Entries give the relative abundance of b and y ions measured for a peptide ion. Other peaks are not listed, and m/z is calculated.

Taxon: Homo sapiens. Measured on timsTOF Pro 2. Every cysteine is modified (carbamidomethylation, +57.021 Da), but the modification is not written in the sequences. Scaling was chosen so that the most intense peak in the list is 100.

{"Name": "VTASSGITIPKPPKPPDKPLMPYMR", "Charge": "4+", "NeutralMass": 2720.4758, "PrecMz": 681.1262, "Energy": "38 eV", "mzs": [359.19, 446.22, 454.23, 518.28, 566.28, 672.84, 697.32, 833.94, 897.99, 907.45, 946.52, 1035.55, 1053.58, 1150.57, 1225.67, 1247.63, 1344.68], "intensities": [39, 48, 66, 64, 18, 42, 67, 46, 36, 38, 86, 22, 59, 64, 100, 59, 30], "label": ["b4", "b5", "y7^2", "y8^2", "y4", "y11^2", "y5", "y14^2", "y15^2", "y7", "y16^2", "y8", "y18^2", "y9", "y22^2", "y10", "y11"]}

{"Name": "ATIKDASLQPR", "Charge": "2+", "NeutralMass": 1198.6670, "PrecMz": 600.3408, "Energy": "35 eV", "mzs": [414.27, 513.31, 600.34, 600.35, 671.38, 786.41, 914.51, 1027.59], "intensities": [46, 21, 100, 79, 47, 38, 41, 18], "label": ["b4", "y4", "b6", "y5", "y6", "y7", "y8", "y9"]}

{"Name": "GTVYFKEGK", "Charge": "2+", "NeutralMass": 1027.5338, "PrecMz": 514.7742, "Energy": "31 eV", "mzs": [333.18, 421.21, 461.27, 568.28, 608.34, 696.37, 771.40, 825.41, 870.47], "intensities": [64, 32, 37, 43, 46, 27, 100, 39, 34], "label": ["y3", "b4", "y4", "b5", "y5", "b6", "y6", "b7", "y7"]}

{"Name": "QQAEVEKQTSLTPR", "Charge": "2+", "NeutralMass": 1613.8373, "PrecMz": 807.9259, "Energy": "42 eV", "mzs": [457.20, 486.30, 556.27, 573.34, 674.38, 802.44, 930.54, 941.47, 1059.58, 1158.65, 1287.69, 1358.73], "intensities": [100, 56, 91, 64, 69, 63, 46, 73, 47, 49, 48, 68], "label": ["b4", "y4", "b5", "y5", "y6", "y7", "y8", "b8", "y9", "y10", "y11", "y12"]}

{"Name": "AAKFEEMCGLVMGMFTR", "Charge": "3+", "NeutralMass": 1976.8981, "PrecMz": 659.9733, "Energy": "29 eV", "mzs": [418.24, 421.21, 423.24, 477.75, 512.71, 547.29, 554.28, 569.26, 586.27, 611.30, 618.79, 676.33, 684.31, 712.82, 716.32, 742.34, 807.37, 841.41, 954.49, 1011.51, 1024.42, 1137.51, 1236.58], "intensities": [26, 33, 38, 37, 20, 27, 32, 31, 40, 100, 30, 24, 33, 36, 25, 48, 13, 33, 20, 24, 27, 24, 24], "label": ["b4", "y7^2", "y3", "y8^2", "b9^2", "b5", "y4", "b10^2", "y10^2", "y5", "b11^2", "b6", "b12^2", "b13^2", "y12^2", "y6", "b7", "y7", "y8", "y9", "b9", "b10", "b11"]}

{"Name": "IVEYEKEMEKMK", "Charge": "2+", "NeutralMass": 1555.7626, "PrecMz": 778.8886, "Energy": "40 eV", "mzs": [342.20, 505.27, 535.29, 634.31, 666.33, 762.40, 795.37, 891.45, 923.47, 1052.51, 1215.57, 1279.62, 1344.62, 1410.66], "intensities": [52, 8, 45, 48, 36, 82, 71, 66, 66, 100, 35, 67, 18, 52], "label": ["b3", "b4", "y4", "b5", "y5", "b6", "y6", "b7", "y7", "y8", "y9", "b10", "y10", "b11"]}